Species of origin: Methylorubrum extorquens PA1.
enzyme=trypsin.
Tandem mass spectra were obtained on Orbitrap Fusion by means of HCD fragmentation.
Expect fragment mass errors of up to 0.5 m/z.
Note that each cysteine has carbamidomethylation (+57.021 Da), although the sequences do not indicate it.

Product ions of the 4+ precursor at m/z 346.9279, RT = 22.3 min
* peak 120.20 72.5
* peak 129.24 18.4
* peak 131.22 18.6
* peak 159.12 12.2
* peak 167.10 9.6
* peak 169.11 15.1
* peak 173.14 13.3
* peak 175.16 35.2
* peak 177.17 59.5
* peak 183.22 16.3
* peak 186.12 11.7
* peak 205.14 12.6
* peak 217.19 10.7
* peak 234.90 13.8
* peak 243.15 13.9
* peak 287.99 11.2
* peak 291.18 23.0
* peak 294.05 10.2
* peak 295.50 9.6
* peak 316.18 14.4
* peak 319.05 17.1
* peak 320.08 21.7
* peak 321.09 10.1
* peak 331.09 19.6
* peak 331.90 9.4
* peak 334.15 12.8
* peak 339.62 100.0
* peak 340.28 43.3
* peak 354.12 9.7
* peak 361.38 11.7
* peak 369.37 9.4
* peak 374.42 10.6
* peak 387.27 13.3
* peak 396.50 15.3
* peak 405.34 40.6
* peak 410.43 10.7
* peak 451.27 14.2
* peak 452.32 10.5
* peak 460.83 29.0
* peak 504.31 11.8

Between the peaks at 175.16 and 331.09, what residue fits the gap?
Delta = 155.93; match: arginine (R) (residue mass 156.10).

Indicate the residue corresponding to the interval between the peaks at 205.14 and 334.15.
gap=129.01; residue=glutamate (E); residue mass=129.04

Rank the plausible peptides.
GFEGGQMPLHRR 0.99

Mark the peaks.
120.20 [imm F]; 175.16 [y1]; 177.17 [a2]; 205.14 [b2]; 316.18 [b3-H2O]; 331.09 [y2]; 334.15 [b3]; 354.12 [b7 2+]; 405.34 [y6 2+]

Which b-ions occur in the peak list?
b2, b3 and b7.

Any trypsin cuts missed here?
Yes: after R11 (1 in all).

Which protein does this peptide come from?
Large ribosomal subunit protein uL15 (rplO, A9W4S1), residues 48 to 59.